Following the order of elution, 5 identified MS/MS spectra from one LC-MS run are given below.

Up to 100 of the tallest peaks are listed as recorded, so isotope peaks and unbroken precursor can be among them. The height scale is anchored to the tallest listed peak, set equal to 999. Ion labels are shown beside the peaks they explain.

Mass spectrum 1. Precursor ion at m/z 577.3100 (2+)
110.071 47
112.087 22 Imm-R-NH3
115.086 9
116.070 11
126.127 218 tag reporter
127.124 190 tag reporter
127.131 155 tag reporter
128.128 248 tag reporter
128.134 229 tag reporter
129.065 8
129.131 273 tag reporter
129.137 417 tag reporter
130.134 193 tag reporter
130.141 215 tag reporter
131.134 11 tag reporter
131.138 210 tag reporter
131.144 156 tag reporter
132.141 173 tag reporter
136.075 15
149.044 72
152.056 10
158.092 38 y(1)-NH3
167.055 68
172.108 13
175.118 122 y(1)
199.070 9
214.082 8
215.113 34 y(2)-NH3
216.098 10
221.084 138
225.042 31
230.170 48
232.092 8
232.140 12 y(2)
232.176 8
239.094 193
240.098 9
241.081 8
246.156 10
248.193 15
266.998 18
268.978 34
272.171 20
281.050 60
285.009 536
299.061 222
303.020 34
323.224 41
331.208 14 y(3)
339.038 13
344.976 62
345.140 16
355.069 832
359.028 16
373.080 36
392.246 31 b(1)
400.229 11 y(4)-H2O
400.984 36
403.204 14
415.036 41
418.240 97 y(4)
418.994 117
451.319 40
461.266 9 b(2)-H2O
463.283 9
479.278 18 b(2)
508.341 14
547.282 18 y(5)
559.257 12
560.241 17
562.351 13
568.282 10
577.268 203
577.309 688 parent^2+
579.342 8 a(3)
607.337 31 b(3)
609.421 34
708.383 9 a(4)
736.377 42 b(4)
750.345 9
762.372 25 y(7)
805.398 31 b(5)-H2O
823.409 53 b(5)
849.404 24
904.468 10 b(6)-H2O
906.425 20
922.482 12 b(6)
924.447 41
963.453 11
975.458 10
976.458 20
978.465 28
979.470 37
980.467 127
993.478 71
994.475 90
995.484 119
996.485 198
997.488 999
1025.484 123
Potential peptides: {"(tmtpro)-SSQESVGR": "90%"}
Intensity explained: 44%

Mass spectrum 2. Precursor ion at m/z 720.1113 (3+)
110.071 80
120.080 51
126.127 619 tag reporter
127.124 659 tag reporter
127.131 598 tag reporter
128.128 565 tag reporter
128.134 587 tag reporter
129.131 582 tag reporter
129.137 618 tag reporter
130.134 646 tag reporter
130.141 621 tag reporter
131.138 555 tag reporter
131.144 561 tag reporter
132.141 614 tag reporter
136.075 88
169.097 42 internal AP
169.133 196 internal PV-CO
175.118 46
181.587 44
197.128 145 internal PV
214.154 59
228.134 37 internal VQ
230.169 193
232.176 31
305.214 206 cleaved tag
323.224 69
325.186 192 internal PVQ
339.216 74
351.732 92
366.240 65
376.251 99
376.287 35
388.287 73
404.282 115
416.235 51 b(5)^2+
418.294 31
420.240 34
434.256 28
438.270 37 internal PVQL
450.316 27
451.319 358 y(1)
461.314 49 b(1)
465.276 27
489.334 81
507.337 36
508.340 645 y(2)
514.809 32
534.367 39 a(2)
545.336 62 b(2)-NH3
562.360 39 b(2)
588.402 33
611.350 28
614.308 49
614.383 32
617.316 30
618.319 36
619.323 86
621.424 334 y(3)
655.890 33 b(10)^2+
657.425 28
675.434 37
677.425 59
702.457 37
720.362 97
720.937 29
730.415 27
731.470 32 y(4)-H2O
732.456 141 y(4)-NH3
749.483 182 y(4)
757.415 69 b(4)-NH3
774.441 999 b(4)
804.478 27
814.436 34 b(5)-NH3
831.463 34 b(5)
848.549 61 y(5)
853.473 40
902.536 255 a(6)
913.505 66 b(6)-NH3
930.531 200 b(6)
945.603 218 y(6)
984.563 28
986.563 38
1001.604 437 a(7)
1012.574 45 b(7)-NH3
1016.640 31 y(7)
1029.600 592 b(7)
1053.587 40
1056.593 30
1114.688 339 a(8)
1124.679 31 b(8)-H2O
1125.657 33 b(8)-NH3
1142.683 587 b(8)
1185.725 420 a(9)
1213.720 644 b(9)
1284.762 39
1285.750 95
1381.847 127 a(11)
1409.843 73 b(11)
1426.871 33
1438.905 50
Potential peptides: {"(tmtpro)-RTPN(deam)GVVLAPVQLGK(tmtpro)": "98%"}
Intensity explained: 86%

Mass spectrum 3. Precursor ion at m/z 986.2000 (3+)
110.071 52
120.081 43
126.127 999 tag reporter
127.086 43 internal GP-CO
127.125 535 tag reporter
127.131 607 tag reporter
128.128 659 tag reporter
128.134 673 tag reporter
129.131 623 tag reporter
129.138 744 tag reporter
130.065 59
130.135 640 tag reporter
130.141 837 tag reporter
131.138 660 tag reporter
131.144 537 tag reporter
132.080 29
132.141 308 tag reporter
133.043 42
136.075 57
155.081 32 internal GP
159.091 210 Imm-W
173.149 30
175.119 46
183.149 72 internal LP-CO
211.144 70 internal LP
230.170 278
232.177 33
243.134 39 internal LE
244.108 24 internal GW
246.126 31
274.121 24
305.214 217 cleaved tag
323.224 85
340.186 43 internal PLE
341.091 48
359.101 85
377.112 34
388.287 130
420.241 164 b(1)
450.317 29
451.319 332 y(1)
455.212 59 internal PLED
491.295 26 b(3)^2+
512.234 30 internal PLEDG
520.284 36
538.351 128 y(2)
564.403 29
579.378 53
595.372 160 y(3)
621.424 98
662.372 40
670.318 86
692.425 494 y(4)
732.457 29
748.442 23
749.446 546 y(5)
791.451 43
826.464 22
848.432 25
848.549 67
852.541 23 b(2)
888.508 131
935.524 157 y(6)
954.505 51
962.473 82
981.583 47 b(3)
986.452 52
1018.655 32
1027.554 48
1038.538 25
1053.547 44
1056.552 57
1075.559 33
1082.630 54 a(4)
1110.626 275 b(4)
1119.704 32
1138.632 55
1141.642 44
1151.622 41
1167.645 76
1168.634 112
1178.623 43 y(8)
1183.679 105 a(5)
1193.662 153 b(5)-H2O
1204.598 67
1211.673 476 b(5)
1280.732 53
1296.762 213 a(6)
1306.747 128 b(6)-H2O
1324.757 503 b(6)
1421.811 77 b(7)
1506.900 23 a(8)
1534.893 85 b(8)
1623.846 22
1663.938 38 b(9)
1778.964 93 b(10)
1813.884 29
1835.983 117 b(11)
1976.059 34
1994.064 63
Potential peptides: {"(tmtpro)-DK(tmtpro)EETLPLEDGWWGPGSK(tmtpro)": "99%"}
Intensity explained: 82%

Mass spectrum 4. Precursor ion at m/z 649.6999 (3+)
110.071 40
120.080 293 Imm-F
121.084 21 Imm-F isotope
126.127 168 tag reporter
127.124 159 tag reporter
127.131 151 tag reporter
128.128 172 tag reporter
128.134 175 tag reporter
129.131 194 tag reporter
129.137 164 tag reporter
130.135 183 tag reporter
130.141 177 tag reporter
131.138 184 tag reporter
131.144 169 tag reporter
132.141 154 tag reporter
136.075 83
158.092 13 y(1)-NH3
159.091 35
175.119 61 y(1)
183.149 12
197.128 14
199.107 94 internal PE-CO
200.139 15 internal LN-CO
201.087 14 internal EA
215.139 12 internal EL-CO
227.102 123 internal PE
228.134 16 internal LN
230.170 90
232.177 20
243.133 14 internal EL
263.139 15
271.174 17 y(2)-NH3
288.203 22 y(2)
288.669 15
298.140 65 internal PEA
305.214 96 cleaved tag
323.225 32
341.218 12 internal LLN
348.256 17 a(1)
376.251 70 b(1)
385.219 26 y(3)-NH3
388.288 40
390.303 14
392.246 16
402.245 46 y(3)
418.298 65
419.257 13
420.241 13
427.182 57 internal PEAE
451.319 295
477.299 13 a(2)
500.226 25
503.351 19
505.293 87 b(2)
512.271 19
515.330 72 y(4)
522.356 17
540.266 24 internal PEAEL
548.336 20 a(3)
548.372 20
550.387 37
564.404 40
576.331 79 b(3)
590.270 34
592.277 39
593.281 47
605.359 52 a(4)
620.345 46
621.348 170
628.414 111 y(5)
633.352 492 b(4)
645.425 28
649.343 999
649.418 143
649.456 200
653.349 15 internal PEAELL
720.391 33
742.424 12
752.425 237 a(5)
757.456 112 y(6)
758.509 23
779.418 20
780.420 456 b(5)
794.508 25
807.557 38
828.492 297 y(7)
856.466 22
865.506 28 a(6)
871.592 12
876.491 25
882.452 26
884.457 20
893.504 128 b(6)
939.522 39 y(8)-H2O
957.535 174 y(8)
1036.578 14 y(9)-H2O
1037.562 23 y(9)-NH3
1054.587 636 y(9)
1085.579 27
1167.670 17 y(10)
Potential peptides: {"(tmtpro)-AEAGFLPEAELLNLR": "99%"}
Intensity explained: 68%

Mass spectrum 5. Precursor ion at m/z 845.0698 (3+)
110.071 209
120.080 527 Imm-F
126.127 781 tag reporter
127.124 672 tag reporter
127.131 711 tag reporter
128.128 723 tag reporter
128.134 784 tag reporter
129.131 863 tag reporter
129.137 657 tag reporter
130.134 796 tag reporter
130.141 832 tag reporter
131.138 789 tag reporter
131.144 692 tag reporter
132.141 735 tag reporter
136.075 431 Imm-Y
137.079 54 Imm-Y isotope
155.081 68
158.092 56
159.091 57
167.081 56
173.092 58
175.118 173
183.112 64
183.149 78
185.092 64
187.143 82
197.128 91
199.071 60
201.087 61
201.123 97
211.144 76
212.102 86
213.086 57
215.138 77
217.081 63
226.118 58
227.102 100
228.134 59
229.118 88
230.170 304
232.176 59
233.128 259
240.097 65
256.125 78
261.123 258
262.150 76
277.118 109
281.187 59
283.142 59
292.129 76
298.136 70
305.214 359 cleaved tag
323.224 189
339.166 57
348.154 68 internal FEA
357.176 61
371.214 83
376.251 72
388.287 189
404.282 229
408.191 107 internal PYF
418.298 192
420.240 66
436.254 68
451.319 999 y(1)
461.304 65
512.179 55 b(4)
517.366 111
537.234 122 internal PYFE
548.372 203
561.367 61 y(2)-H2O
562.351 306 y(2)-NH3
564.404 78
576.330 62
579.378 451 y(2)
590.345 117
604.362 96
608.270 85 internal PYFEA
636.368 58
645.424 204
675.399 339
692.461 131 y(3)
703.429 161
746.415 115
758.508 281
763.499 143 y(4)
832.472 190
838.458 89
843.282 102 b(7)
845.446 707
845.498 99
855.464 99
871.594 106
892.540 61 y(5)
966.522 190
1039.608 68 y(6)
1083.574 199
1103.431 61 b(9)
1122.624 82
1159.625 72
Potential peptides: {"M(ox)SNYDTDLFMPYFEAIQK(tmtpro)": "99%"}
Intensity explained: 61%

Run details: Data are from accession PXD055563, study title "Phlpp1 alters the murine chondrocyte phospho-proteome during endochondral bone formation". This sample is of Mus musculus origin. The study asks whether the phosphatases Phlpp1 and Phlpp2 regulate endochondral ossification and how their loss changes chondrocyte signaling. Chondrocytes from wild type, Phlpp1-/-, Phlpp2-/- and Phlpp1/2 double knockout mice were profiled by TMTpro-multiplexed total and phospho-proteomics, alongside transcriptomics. Sample details: material: chondrocytes; extract: total protein (unenriched); fraction: 01. Proteolytic enzyme: trypsin. Acquisition instrument: Orbitrap Fusion Lumos.